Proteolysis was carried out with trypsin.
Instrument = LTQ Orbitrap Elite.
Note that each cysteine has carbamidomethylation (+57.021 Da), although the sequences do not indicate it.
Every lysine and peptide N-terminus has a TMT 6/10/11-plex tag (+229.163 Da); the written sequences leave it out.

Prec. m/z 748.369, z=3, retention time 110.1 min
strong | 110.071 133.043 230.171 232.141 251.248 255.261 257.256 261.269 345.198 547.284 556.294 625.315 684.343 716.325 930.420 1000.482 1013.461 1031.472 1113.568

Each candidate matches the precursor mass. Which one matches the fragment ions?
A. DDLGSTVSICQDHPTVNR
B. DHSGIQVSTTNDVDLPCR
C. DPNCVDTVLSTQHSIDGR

Candidate C.

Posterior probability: 0.99
Labelled peaks:
y2	232.141
y5	547.284
y6	684.343
y9	1000.482
y10	1113.568
b1	345.198
b3	556.294
b4	716.325
b6	930.420
b7	1031.472
b7-H2O	1013.461
Imm-H	110.071
Imm-C(cam)	133.043
whole tag	230.171